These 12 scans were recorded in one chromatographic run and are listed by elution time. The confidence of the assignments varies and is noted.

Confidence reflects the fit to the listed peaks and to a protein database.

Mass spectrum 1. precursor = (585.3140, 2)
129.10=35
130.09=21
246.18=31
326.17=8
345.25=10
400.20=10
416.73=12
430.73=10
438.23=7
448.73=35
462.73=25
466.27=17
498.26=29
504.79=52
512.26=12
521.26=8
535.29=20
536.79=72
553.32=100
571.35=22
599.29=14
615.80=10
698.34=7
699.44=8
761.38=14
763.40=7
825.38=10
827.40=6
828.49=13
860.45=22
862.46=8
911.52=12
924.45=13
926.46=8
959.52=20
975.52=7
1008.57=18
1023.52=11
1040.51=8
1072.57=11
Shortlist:
  PPM[Oxidation]EKPEVVK 98%
Marked peaks:
129.10=35 "y1-H2O"
130.09=21 "y1-NH3"
246.18=31 "y2"
326.17=8 "int(PEV)"
345.25=10 "y3"
400.20=10 "n/a"
416.73=12 "n/a"
430.73=10 "n/a"
438.23=7 "n/a"
448.73=35 "n/a"
462.73=25 "b8++"
466.27=17 "n/a"
498.26=29 "n/a"
504.79=52 "y9-CH4SO++"
512.26=12 "b9++"
521.26=8 "n/a"
535.29=20 "b5-CH4SO"
536.79=72 "y9++"
553.32=100 "parent-CH4SO++"
571.35=22 "y5"
599.29=14 "b5"
615.80=10 "n/a"
698.34=7 "n/a"
699.44=8 "y6"
761.38=14 "b7-CH4SO"
763.40=7 "n/a"
825.38=10 "b7"
827.40=6 "n/a"
828.49=13 "y7"
860.45=22 "b8-CH4SO"
862.46=8 "n/a"
911.52=12 "y8-CH4SO"
924.45=13 "b8"
926.46=8 "n/a"
959.52=20 "b9-CH4SO"
975.52=7 "y8"
1008.57=18 "y9-CH4SO"
1023.52=11 "b9"
1040.51=8 "n/a"
1072.57=11 "y9"

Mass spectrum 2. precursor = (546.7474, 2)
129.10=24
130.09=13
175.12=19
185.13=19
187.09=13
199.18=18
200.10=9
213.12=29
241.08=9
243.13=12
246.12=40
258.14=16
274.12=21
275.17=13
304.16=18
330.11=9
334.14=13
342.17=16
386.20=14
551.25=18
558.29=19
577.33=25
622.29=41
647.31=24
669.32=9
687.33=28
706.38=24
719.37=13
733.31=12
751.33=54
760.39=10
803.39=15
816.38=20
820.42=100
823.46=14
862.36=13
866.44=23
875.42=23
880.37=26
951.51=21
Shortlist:
  [Formyl]-ALEEAM[Oxidation]EQK 90%
Marked peaks:
129.10=24 "y1-H2O"
130.09=13 "y1-NH3"
175.12=19 "n/a"
185.13=19 "a2"
187.09=13 "n/a"
199.18=18 "n/a"
200.10=9 "n/a"
213.12=29 "b2"
241.08=9 "n/a"
243.13=12 "n/a"
246.12=40 "n/a"
258.14=16 "y2-NH3"
274.12=21 "n/a"
275.17=13 "y2"
304.16=18 "n/a"
330.11=9 "n/a"
334.14=13 "n/a"
342.17=16 "b3"
386.20=14 "y3-H2O"
551.25=18 "y4"
558.29=19 "y5-CH4SO"
577.33=25 "n/a"
622.29=41 "y5"
647.31=24 "n/a"
669.32=9 "n/a"
687.33=28 "y6-CH4SO"
706.38=24 "n/a"
719.37=13 "n/a"
733.31=12 "y6-H2O"
751.33=54 "y6"
760.39=10 "n/a"
803.39=15 "n/a"
816.38=20 "y7-CH4SO"
820.42=100 "n/a"
823.46=14 "n/a"
862.36=13 "y7-H2O"
866.44=23 "n/a"
875.42=23 "n/a"
880.37=26 "y7"
951.51=21 "n/a"

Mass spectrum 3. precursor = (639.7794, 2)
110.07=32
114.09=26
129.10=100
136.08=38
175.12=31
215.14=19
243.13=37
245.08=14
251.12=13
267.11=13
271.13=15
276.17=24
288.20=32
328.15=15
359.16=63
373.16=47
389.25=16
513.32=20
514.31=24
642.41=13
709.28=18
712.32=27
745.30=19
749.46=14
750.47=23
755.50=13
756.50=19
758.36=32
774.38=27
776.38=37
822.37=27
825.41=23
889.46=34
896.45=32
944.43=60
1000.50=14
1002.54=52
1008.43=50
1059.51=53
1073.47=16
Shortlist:
  [Acetyl]-VEGELEEM[Oxidation]ER 80%
Marked peaks:
110.07=32 "n/a"
114.09=26 "a1"
129.10=100 "n/a"
136.08=38 "n/a"
175.12=31 "y1"
215.14=19 "n/a"
243.13=37 "a2"
245.08=14 "n/a"
251.12=13 "n/a"
267.11=13 "n/a"
271.13=15 "b2"
276.17=24 "n/a"
288.20=32 "n/a"
328.15=15 "b3"
359.16=63 "n/a"
373.16=47 "n/a"
389.25=16 "n/a"
513.32=20 "n/a"
514.31=24 "n/a"
642.41=13 "n/a"
709.28=18 "y5"
712.32=27 "n/a"
745.30=19 "n/a"
749.46=14 "n/a"
750.47=23 "n/a"
755.50=13 "n/a"
756.50=19 "n/a"
758.36=32 "y6-CH4SO"
774.38=27 "n/a"
776.38=37 "n/a"
822.37=27 "y6"
825.41=23 "n/a"
889.46=34 "n/a"
896.45=32 "n/a"
944.43=60 "y8-CH4SO"
1000.50=14 "n/a"
1002.54=52 "n/a"
1008.43=50 "y8"
1059.51=53 "n/a"
1073.47=16 "y9-CH4SO"

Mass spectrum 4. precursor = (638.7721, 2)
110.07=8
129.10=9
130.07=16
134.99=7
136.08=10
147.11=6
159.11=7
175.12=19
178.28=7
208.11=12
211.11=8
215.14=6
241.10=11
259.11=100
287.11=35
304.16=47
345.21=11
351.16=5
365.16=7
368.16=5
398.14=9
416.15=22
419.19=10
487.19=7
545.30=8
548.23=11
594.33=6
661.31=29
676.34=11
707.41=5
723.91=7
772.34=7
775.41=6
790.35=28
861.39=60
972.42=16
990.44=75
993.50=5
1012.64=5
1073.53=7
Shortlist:
  [Delta:H(2)C(2)]-EMEAELEDER 90%
Marked peaks:
110.07=8 "n/a"
129.10=9 "n/a"
130.07=16 "n/a"
134.99=7 "n/a"
136.08=10 "n/a"
147.11=6 "n/a"
159.11=7 "n/a"
175.12=19 "y1"
178.28=7 "n/a"
208.11=12 "n/a"
211.11=8 "n/a"
215.14=6 "n/a"
241.10=11 "n/a"
259.11=100 "a2"
287.11=35 "b2"
304.16=47 "y2"
345.21=11 "n/a"
351.16=5 "n/a"
365.16=7 "n/a"
368.16=5 "n/a"
398.14=9 "b3-H2O"
416.15=22 "b3"
419.19=10 "y3"
487.19=7 "b4"
545.30=8 "n/a"
548.23=11 "y4"
594.33=6 "n/a"
661.31=29 "y5"
676.34=11 "n/a"
707.41=5 "n/a"
723.91=7 "n/a"
772.34=7 "y6-H2O"
775.41=6 "n/a"
790.35=28 "y6"
861.39=60 "y7"
972.42=16 "y8-H2O"
990.44=75 "y8"
993.50=5 "n/a"
1012.64=5 "n/a"
1073.53=7 "n/a"

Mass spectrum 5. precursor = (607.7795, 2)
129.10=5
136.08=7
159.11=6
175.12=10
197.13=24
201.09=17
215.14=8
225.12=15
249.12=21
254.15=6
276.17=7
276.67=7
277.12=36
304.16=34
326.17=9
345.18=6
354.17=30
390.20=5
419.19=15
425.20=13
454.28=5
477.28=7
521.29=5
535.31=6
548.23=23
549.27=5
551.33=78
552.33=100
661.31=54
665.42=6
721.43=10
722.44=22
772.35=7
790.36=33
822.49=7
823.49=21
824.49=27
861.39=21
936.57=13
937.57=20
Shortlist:
  E[Dehydrated]LEAELEDER 45%
  ELE[Dehydrated]AELEDER 40%
Marked peaks (best match):
129.10=5 "n/a"
136.08=7 "n/a"
159.11=6 "n/a"
175.12=10 "y1"
197.13=24 "a2"
201.09=17 "n/a"
215.14=8 "n/a"
225.12=15 "b2"
249.12=21 "n/a"
254.15=6 "n/a"
276.17=7 "n/a"
276.67=7 "n/a"
277.12=36 "n/a"
304.16=34 "y2"
326.17=9 "a3"
345.18=6 "n/a"
354.17=30 "b3"
390.20=5 "n/a"
419.19=15 "y3"
425.20=13 "b4"
454.28=5 "n/a"
477.28=7 "n/a"
521.29=5 "n/a"
535.31=6 "n/a"
548.23=23 "y4"
549.27=5 "n/a"
551.33=78 "n/a"
552.33=100 "n/a"
661.31=54 "y5"
665.42=6 "n/a"
721.43=10 "n/a"
722.44=22 "n/a"
772.35=7 "y6-H2O"
790.36=33 "y6"
822.49=7 "n/a"
823.49=21 "n/a"
824.49=27 "n/a"
861.39=21 "y7"
936.57=13 "n/a"
937.57=20 "n/a"

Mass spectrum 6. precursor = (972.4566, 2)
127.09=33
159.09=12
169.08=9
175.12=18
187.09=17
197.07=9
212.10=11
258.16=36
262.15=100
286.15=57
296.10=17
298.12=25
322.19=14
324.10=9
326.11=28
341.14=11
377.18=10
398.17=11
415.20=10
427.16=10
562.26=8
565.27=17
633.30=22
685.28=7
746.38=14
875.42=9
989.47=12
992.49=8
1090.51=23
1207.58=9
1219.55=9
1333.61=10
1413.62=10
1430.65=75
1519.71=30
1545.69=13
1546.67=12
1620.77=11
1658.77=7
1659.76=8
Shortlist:
  VWLDPNETNEIANAN[Deamidated]SR 99%
Marked peaks:
127.09=33 "n/a"
159.09=12 "imm(W)"
169.08=9 "n/a"
175.12=18 "y1"
187.09=17 "n/a"
197.07=9 "n/a"
212.10=11 "int(PN)"
258.16=36 "a2"
262.15=100 "y2"
286.15=57 "b2"
296.10=17 "n/a"
298.12=25 "n/a"
322.19=14 "n/a"
324.10=9 "n/a"
326.11=28 "n/a"
341.14=11 "int(PNE)"
377.18=10 "y3"
398.17=11 "n/a"
415.20=10 "int(WLD)"
427.16=10 "n/a"
562.26=8 "y5"
565.27=17 "n/a"
633.30=22 "y6"
685.28=7 "int(PNETNE)"
746.38=14 "y7"
875.42=9 "y8"
989.47=12 "y9"
992.49=8 "n/a"
1090.51=23 "y10"
1207.58=9 "n/a"
1219.55=9 "y11"
1333.61=10 "y12"
1413.62=10 "y13-NH3"
1430.65=75 "y13"
1519.71=30 "n/a"
1545.69=13 "y14"
1546.67=12 "n/a"
1620.77=11 "n/a"
1658.77=7 "y15"
1659.76=8 "y15 iso1"

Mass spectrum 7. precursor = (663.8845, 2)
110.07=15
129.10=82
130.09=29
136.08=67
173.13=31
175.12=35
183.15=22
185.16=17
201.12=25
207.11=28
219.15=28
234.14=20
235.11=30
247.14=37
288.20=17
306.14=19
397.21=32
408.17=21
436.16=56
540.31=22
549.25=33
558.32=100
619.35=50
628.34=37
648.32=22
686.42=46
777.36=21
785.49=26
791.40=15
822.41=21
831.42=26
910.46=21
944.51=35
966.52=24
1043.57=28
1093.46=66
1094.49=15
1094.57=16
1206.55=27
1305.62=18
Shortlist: no peptide assigned

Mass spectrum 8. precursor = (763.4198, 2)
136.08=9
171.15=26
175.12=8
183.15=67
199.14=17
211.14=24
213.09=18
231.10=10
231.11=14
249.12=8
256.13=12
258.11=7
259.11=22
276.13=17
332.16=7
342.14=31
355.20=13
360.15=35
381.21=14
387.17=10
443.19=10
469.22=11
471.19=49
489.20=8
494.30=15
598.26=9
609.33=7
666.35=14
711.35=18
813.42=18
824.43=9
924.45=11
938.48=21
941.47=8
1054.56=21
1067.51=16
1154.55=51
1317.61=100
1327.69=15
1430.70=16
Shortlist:
  VVSSVLQFGN[Deamidated]ISFK 99%
Marked peaks:
136.08=9 "n/a"
171.15=26 "a2"
175.12=8 "n/a"
183.15=67 "n/a"
199.14=17 "b2"
211.14=24 "n/a"
213.09=18 "n/a"
231.10=10 "n/a"
231.11=14 "n/a"
249.12=8 "n/a"
256.13=12 "n/a"
258.11=7 "n/a"
259.11=22 "n/a"
276.13=17 "n/a"
332.16=7 "n/a"
342.14=31 "n/a"
355.20=13 "b4-H2O"
360.15=35 "n/a"
381.21=14 "y3"
387.17=10 "n/a"
443.19=10 "n/a"
469.22=11 "n/a"
471.19=49 "n/a"
489.20=8 "n/a"
494.30=15 "y4"
598.26=9 "n/a"
609.33=7 "y5"
666.35=14 "y6"
711.35=18 "n/a"
813.42=18 "y7"
824.43=9 "n/a"
924.45=11 "y8-NH3"
938.48=21 "n/a"
941.47=8 "y8"
1054.56=21 "y9"
1067.51=16 "n/a"
1154.55=51 "n/a"
1317.61=100 "n/a"
1327.69=15 "y12"
1430.70=16 "n/a"

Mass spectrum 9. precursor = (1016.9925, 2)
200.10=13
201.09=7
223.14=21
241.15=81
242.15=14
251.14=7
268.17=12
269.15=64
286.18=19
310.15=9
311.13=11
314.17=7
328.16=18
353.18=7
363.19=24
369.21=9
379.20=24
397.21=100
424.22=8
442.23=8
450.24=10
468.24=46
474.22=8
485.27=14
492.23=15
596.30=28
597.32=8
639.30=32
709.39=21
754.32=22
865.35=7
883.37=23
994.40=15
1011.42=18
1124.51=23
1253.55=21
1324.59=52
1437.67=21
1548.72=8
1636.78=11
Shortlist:
  [Delta:H(2)C(2)]-ELQAQIAELQEDFESEK 90%
Marked peaks:
200.10=13 "int(QA)"
201.09=7 "int(AE)"
223.14=21 "n/a"
241.15=81 "a2"
242.15=14 "n/a"
251.14=7 "b2-H2O"
268.17=12 "n/a"
269.15=64 "b2"
286.18=19 "n/a"
310.15=9 "n/a"
311.13=11 "n/a"
314.17=7 "int(IAE)"
328.16=18 "int(QAQ)"
353.18=7 "n/a"
363.19=24 "y3"
369.21=9 "a3"
379.20=24 "b3-H2O"
397.21=100 "b3"
424.22=8 "n/a"
442.23=8 "int(QIAE)"
450.24=10 "b4-H2O"
468.24=46 "b4"
474.22=8 "y4-H2O"
485.27=14 "n/a"
492.23=15 "y4"
596.30=28 "b5"
597.32=8 "n/a"
639.30=32 "y5"
709.39=21 "b6"
754.32=22 "y6"
865.35=7 "y7-H2O"
883.37=23 "y7"
994.40=15 "y8-NH3"
1011.42=18 "y8"
1124.51=23 "y9"
1253.55=21 "y10"
1324.59=52 "y11"
1437.67=21 "y12"
1548.72=8 "n/a"
1636.78=11 "y14"

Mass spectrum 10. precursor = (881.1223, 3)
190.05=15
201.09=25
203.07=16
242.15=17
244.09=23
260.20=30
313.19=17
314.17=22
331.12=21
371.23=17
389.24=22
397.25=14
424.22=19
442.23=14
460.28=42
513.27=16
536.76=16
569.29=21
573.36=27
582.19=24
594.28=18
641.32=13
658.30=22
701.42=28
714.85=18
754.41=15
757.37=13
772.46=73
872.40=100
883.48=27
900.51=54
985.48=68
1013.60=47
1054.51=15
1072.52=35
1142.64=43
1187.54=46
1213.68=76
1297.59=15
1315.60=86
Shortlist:
  [Delta:H(2)C(2)]-KLEGDSTDLSDQIAELQAQIAELK 80%
Marked peaks:
190.05=15 "n/a"
201.09=25 "int(AE)"
203.07=16 "int(DS)"
242.15=17 "int(QI)"
244.09=23 "int(DQ)"
260.20=30 "y2"
313.19=17 "int(QIA)"
314.17=22 "int(IAE)"
331.12=21 "int(SDQ)"
371.23=17 "y3-H2O"
389.24=22 "y3"
397.25=14 "b3"
424.22=19 "n/a"
442.23=14 "int(QIAE)"
460.28=42 "y4"
513.27=16 "n/a"
536.76=16 "b10++"
569.29=21 "b5"
573.36=27 "y5"
582.19=24 "n/a"
594.28=18 "b11++"
641.32=13 "n/a"
658.30=22 "b12++"
701.42=28 "y6"
714.85=18 "b13++"
754.41=15 "n/a"
757.37=13 "b7"
772.46=73 "y7"
872.40=100 "b8"
883.48=27 "y8-NH3"
900.51=54 "y8"
985.48=68 "b9"
1013.60=47 "y9"
1054.51=15 "b10-H2O"
1072.52=35 "b10"
1142.64=43 "y10"
1187.54=46 "b11"
1213.68=76 "y11"
1297.59=15 "b12-H2O"
1315.60=86 "b12"

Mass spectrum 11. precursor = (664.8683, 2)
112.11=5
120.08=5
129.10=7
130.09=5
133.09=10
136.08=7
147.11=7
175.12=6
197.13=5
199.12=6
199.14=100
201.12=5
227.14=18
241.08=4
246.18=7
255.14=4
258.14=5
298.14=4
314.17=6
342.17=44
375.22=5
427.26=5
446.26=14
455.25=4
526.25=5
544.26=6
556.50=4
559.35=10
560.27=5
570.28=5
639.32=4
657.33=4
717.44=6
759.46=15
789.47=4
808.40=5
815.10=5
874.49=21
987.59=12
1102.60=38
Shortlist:
  [Delta:H(2)C(2)]-SLDLDSIIAEVK 75%
Marked peaks:
112.11=5 "n/a"
120.08=5 "n/a"
129.10=7 "y1-H2O"
130.09=5 "y1-NH3"
133.09=10 "n/a"
136.08=7 "n/a"
147.11=7 "y1"
175.12=6 "n/a"
197.13=5 "n/a"
199.12=6 "n/a"
199.14=100 "a2"
201.12=5 "int(SI)"
227.14=18 "b2"
241.08=4 "n/a"
246.18=7 "y2"
255.14=4 "n/a"
258.14=5 "n/a"
298.14=4 "n/a"
314.17=6 "a3"
342.17=44 "b3"
375.22=5 "y3"
427.26=5 "a4"
446.26=14 "y4"
455.25=4 "b4"
526.25=5 "n/a"
544.26=6 "n/a"
556.50=4 "n/a"
559.35=10 "y5"
560.27=5 "n/a"
570.28=5 "b5"
639.32=4 "n/a"
657.33=4 "n/a"
717.44=6 "n/a"
759.46=15 "y7"
789.47=4 "n/a"
808.40=5 "n/a"
815.10=5 "n/a"
874.49=21 "y8"
987.59=12 "y9"
1102.60=38 "y10"

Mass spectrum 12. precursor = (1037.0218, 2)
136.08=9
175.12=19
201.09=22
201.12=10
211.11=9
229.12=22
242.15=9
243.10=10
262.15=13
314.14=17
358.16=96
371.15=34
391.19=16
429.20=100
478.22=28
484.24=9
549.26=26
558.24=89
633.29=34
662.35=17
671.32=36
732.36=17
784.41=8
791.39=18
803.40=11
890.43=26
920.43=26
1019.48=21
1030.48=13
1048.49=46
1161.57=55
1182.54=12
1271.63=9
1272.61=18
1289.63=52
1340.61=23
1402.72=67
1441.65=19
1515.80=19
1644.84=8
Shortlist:
  [Formyl]-SLEAEILQLQEELASSER 85%
Marked peaks:
136.08=9 "n/a"
175.12=19 "y1"
201.09=22 "int(EA)"
201.12=10 "a2"
211.11=9 "b2-H2O"
229.12=22 "b2"
242.15=9 "int(LQ)"
243.10=10 "n/a"
262.15=13 "n/a"
314.14=17 "n/a"
358.16=96 "b3"
371.15=34 "n/a"
391.19=16 "y3"
429.20=100 "b4"
478.22=28 "y4"
484.24=9 "n/a"
549.26=26 "y5"
558.24=89 "b5"
633.29=34 "n/a"
662.35=17 "y6"
671.32=36 "b6"
732.36=17 "n/a"
784.41=8 "b7"
791.39=18 "y7"
803.40=11 "n/a"
890.43=26 "n/a"
920.43=26 "y8"
1019.48=21 "n/a"
1030.48=13 "y9-H2O"
1048.49=46 "y9"
1161.57=55 "y10"
1182.54=12 "n/a"
1271.63=9 "y11-H2O"
1272.61=18 "y11-NH3"
1289.63=52 "y11"
1340.61=23 "n/a"
1402.72=67 "y12"
1441.65=19 "n/a"
1515.80=19 "y13"
1644.84=8 "y14"

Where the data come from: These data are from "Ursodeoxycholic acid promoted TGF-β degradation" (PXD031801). Derived from Mus musculus. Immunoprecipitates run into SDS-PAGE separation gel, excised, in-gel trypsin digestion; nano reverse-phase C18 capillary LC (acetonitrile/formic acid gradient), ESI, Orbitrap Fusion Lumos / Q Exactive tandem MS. Enzymatic digestion was performed using trypsin. MS/MS on Orbitrap Fusion Lumos, fragmentation by HCD.